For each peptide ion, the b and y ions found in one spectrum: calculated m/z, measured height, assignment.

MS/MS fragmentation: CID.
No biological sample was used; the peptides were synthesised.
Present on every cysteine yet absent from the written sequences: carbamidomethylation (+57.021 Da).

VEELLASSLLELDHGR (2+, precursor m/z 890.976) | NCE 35
358.161 80 b3
369.199 270 y3
471.245 80 b4
484.226 240 y4
520.280 70 y9(2+)
584.329 50 b5
597.310 220 y5
599.315 30 y11(2+)
655.366 280 b6
655.857 80 y12(2+)
712.399 190 y13(2+)
726.353 509 y6
742.398 140 b7
775.409 100 b14(2+)
776.920 290 y14(2+)
803.920 30 b15(2+)
829.430 120 b8
839.437 759 y7
841.441 280 y15(2+)
942.514 60 b9
952.521 390 y8
1039.553 549 y9
1055.598 130 b10
1126.585 739 y10
1184.641 120 b11
1197.622 999 y11
1297.725 50 b12
1310.706 260 y12
1423.790 40 y13
1549.811 120 b14
1552.833 40 y14
1606.832 120 b15

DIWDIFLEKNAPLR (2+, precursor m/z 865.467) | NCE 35
385.256 270 y3
415.198 150 b3
456.293 230 y4
470.782 40 y8(2+)
530.225 480 b4
544.317 70 y9(2+)
570.336 529 y5
600.859 400 y10(2+)
643.309 360 b5
658.372 330 y11(2+)
673.343 50 b11(2+)
698.431 679 y6
721.869 50 b12(2+)
751.412 959 y12(2+)
778.411 20 b13(2+)
790.377 280 b6
807.954 420 y13(2+)
827.473 679 y7
903.461 150 b7
940.557 819 y8
1032.504 130 b8
1087.626 999 y9
1160.599 20 b9
1200.710 240 y10
1274.642 90 b10
1315.737 270 y11
1345.679 90 b11
1442.731 120 b12
1501.816 50 y12
1555.816 30 b13

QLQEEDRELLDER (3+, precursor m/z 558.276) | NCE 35
175.119 60 y1
242.150 40 b2
266.640 40 y4(2+)
304.162 999 y2
323.182 40 y5(2+)
370.208 20 b3
387.703 20 y6(2+)
419.188 310 y3
450.215 20 b7(2+)
465.754 140 y7(2+)
499.251 20 b4
514.736 90 b8(2+)
523.267 400 y8(2+)
532.273 609 y4
571.278 30 b9(2+)
587.789 410 y9(2+)
627.820 80 b10(2+)
628.294 20 b5
645.357 100 y5
652.310 679 y10(2+)
685.333 340 b11(2+)
716.339 519 y11(2+)
743.321 20 b6
749.855 30 b12(2+)
772.881 60 y12(2+)
774.399 40 y6

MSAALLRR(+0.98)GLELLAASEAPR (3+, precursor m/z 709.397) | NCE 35
272.172 240 y2
343.209 180 y3
472.251 220 y4
535.811 20 b10(2+)
559.283 290 y5
600.332 270 b11(2+)
630.321 290 y6
656.874 190 b12(2+)
692.383 70 y13(2+)
701.358 260 y7
713.416 30 b13(2+)
748.935 619 b14(2+)
770.434 10 y14(2+)
784.453 789 b15(2+)
814.442 60 y8
827.969 350 b16(2+)
883.518 380 y16(2+)
892.490 100 b17(2+)
919.036 40 y17(2+)
928.009 999 b18(2+)
976.535 20 b19(2+)
1070.614 10 b10
1199.656 20 b11
1312.741 10 b12
1425.825 20 b13

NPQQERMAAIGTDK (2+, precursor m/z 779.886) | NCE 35
262.140 150 y2
340.162 50 b3
363.187 60 y3
420.209 549 y4
468.220 110 b4
513.743 30 b9(2+)
533.293 270 y5
546.279 120 y10(2+)
570.285 100 b10(2+)
598.796 150 b11(2+)
604.330 140 y6
649.320 90 b12(2+)
674.338 519 y12(2+)
675.367 270 y7
706.833 210 b13(2+)
722.864 490 y13(2+)
753.364 270 b6
806.408 40 y8
884.404 100 b7
955.441 290 b8
962.509 200 y9
1026.479 619 b9
1091.551 190 y10
1139.563 999 b10
1196.584 200 b11
1219.610 80 y11
1297.632 150 b12
1412.659 410 b13

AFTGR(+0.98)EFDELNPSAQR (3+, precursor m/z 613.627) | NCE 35
219.113 20 b2
279.653 340 y5(2+)
303.178 30 y2
320.160 30 b3
332.158 10 b6(2+)
336.675 130 y6(2+)
374.215 60 y3
377.182 10 b4
393.217 40 y7(2+)
405.693 10 b7(2+)
457.738 30 y8(2+)
461.247 100 y4
463.206 30 b8(2+)
515.252 100 y9(2+)
527.727 50 b9(2+)
534.267 130 b5
558.299 999 y5
584.269 300 b10(2+)
588.786 130 y10(2+)
641.291 340 b11(2+)
653.307 80 y11(2+)
663.310 80 b6
672.342 300 y6
689.817 20 b12(2+)
731.850 50 y12(2+)
760.360 10 y13(2+)
785.426 40 y7
810.378 110 b7
810.884 80 y14(2+)
832.881 20 b15(2+)
914.469 10 y8
925.405 40 b8
1054.448 200 b9
1167.532 80 b10
1281.575 110 b11

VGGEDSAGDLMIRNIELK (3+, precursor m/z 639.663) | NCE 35
260.197 20 y2
343.161 30 b4
458.188 40 b5
508.800 10 y8(2+)
565.342 70 y9(2+)
616.257 20 b7
622.855 20 y10(2+)
651.311 130 b13(2+)
686.884 160 y12(2+)
730.401 200 y13(2+)
788.306 380 b9
829.396 60 b16(2+)
852.435 100 y15(2+)
880.946 649 y16(2+)
901.390 20 b10
909.457 999 y17(2+)